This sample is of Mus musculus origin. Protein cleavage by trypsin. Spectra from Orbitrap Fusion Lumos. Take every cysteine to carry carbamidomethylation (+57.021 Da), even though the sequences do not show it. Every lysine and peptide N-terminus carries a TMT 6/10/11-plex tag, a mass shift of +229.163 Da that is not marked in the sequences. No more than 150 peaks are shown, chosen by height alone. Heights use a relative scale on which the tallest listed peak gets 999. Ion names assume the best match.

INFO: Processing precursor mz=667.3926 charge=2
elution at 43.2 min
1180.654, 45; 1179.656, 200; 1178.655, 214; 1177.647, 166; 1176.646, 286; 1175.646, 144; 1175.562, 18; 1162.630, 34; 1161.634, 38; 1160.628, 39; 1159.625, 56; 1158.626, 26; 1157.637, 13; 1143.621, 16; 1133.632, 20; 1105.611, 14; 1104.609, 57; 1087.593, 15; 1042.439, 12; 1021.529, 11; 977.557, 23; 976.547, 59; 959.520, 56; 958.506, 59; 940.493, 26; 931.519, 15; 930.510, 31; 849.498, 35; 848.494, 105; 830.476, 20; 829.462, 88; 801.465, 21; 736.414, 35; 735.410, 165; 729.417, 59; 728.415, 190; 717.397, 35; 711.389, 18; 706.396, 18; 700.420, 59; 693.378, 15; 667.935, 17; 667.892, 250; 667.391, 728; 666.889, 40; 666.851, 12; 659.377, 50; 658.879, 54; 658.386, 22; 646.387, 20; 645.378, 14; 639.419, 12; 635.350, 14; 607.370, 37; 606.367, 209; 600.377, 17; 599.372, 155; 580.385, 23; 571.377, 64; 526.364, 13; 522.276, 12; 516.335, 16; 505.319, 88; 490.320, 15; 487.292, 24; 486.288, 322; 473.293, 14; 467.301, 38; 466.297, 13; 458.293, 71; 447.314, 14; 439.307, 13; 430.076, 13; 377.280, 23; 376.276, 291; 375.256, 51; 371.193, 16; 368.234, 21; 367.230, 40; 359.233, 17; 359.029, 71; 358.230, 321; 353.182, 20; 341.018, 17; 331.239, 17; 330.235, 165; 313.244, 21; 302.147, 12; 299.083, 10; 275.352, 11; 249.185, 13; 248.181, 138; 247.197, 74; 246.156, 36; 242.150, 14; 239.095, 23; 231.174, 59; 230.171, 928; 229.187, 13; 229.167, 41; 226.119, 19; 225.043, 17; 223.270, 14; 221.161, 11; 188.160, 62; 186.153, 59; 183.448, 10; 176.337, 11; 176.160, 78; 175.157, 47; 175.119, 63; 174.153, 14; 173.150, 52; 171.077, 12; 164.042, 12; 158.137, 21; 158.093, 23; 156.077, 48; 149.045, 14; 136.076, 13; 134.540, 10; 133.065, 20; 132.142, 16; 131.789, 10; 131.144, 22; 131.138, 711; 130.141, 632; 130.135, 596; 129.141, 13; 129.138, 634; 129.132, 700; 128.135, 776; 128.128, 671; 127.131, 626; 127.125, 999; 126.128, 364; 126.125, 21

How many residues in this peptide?
Residues: 7.

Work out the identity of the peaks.
y1 = 376.276, y2 = 505.319, y3 = 606.367, y4 = 735.410, y5 = 848.494, y6 = 976.547, b1 = 358.230, b2 = 486.288, b3 = 599.372, b4 = 728.415, b5 = 829.462, b6 = 958.506, y4-H2O = 717.397, y5-H2O = 830.476, b4-NH3 = 711.389, b6-H2O = 940.493, a1 = 330.235, a2 = 458.293, a3 = 571.377, a4 = 700.420, a5 = 801.465, a6 = 930.510, parent-H2O²⁺ = 658.386, parent-NH3²⁺ = 658.879, parent²⁺ = 667.391, QL internal = 242.150, QLE-H2O internal = 353.182, QLE internal = 371.193, intact tag = 230.171, reporter = 126.125, reporter = 126.128, reporter = 127.125, reporter = 127.131, reporter = 128.128, reporter = 128.135, reporter = 129.132, reporter = 129.138, reporter = 129.141, reporter = 130.135, reporter = 130.141, reporter = 131.138, reporter = 131.144, reporter isotope = 132.142, intact tag isotope = 231.174, a1 isotope = 331.239, b1 isotope = 359.233, y1 isotope = 377.280, b2 isotope = 487.292, b3 isotope = 600.377, y3 isotope = 607.370, parent-NH3²⁺ isotope = 659.377, parent²⁺ isotope = 667.892, b4 isotope = 729.417, y4 isotope = 736.414, y5 isotope = 849.498, a6 isotope = 931.519, y6 isotope = 977.557

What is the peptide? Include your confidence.
QQLETEK 0.99